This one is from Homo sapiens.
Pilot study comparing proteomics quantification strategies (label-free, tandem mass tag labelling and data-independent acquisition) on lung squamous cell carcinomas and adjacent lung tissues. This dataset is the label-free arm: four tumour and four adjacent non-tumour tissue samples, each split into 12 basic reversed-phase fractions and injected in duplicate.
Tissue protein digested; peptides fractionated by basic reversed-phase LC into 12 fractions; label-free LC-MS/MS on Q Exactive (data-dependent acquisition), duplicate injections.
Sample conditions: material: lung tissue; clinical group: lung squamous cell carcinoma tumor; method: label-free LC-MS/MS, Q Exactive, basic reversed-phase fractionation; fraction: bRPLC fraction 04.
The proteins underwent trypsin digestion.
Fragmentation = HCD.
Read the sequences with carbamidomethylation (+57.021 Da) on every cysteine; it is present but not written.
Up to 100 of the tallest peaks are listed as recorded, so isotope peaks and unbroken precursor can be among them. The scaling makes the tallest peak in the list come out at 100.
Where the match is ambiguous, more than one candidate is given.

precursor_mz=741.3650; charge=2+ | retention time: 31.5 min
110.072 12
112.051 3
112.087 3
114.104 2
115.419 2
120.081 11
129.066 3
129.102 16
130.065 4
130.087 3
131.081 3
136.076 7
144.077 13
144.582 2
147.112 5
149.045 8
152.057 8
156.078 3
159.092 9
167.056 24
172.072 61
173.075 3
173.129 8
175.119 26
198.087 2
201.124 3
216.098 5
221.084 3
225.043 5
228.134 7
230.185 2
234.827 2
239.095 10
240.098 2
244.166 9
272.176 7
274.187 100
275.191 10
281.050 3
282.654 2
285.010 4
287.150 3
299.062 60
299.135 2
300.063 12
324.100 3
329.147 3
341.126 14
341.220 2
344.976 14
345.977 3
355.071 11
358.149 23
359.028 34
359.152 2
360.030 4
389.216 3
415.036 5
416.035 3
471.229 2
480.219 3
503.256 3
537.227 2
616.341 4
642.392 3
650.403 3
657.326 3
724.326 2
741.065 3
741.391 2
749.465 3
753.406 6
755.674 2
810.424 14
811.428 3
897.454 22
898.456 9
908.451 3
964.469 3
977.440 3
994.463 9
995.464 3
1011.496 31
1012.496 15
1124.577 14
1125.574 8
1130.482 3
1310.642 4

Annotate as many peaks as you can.
  110.07 H immonium
  112.09 R-NH3 immonium
  144.08 a1+
  159.09 W immonium
  172.07 b1+
  173.08 b1+ isotope
  175.12 y1+
  228.13 int. LN
  274.19 y2+
  275.19 y2+ isotope
  329.15 int. NDV
  341.13 b2-NH3+
  358.15 b2+
  359.15 b2+ isotope
  389.22 y3+
  471.23 b3+
  480.22 int. HIND
  503.26 y4+
  616.34 y5+
  753.41 y6+
  810.42 y7+
  811.43 y7+ isotope
  897.45 y8+
  898.46 y8+ isotope
  994.46 y9-NH3+
  995.46 y9-NH3+ isotope
  1011.50 y9+
  1012.50 y9+ isotope
  1124.58 y10+
  1125.57 y10+ isotope
  1310.64 y11+

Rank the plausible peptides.
1. [Carbamyl]-QWLNSGHINDVR (very strong, 99%)

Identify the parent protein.
Protein phosphatase 1 regulatory subunit 12A (PPP1R12A, O14974), residues 183 to 194.

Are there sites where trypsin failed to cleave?
Zero.

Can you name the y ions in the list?
y1, y2, y3, y4, y5, y6, y7, y8, y9, y10 and y11.

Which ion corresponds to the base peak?
m/z: 274.187 | Ion: y2+ | Description: the last 2 residues (VR), charge 1+